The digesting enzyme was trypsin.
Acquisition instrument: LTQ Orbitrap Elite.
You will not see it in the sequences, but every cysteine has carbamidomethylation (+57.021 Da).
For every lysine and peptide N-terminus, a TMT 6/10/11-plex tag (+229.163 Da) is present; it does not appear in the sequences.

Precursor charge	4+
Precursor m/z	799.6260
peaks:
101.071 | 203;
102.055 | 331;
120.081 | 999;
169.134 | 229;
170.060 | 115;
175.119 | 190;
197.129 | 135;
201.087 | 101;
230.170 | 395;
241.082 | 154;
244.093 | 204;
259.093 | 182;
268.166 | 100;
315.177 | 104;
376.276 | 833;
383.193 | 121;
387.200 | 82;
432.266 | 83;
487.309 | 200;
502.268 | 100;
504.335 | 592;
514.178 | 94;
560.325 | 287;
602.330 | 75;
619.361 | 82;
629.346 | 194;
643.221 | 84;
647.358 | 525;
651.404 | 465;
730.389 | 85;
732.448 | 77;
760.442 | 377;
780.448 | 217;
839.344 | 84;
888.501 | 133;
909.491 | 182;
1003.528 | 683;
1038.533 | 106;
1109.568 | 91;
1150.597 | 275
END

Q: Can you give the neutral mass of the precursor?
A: Computed: 3194.475 Da. Method: (m/z − 1.00728) × 4.

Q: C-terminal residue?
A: Lysine [K].

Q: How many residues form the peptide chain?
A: Length: 23 residues.

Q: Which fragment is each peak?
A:
* 101.071 = imm. Q
* 102.055 = imm. E
* 120.081 = imm. F
* 169.134 = int(PV-CO)
* 197.129 = int(PV)
* 201.087 = int(EA)
* 230.170 = whole tag
* 241.082 = int(EE-H2O)
* 244.093 = int(QD)
* 259.093 = int(EE)
* 268.166 = int(PVA)
* 376.276 = y1
* 383.193 = int(PVAD)
* 432.266 = b2
* 487.309 = y2-NH3
* 504.335 = y2
* 560.325 = b3
* 619.361 = a4
* 629.346 = b4-H2O
* 647.358 = b4
* 651.404 = y3
* 732.448 = a5
* 760.442 = b5
* 780.448 = y4
* 888.501 = b6
* 909.491 = y5
* 1003.528 = b7
* 1038.533 = y6
* 1109.568 = y7
* 1150.597 = b8

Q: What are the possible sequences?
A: TTQSLQDFPVADS(ph)EEEAEEEFQK (firm)

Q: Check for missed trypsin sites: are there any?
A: None.

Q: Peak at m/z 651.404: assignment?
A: The peak at m/z 651.404 is the ion y3, which here means the last 3 residues (FQK), charge 1+.